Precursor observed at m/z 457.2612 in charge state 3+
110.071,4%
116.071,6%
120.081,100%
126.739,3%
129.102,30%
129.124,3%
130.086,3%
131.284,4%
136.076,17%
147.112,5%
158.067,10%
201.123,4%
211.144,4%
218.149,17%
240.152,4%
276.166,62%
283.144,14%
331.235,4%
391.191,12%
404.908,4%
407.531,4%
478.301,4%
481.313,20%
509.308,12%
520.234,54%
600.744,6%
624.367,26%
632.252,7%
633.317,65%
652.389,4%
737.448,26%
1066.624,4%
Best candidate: IKIGDPLLEDTR (prob. 90%)
Formula: C60H104N16O20; Monoisotopic mass: 1368.7613 Da; Mass error: +0.4 ppm; Share of listed intensity explained: 48%; Bond coverage: 5 of 11; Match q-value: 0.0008; Species: Homo sapiens; Measured neutral mass: 1368.762 Da
Assigned peaks: 211.144 (PL internal); 276.166 (y2); 391.191 (y3); 509.308 (b5-H2O); 520.234 (y4); 624.367 (b6); 633.317 (y5); 737.448 (b7)

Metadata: The sample is from Homo sapiens. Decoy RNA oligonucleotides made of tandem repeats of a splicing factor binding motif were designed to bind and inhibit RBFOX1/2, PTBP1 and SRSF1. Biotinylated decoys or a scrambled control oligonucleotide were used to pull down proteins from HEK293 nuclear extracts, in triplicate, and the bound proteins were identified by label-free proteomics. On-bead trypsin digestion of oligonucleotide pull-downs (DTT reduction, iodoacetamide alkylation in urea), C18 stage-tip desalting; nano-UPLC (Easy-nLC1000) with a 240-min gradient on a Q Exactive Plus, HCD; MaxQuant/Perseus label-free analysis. Protease for the digest: trypsin. Fragment peaks have been charge-reduced to 1+ wherever their charge could be determined.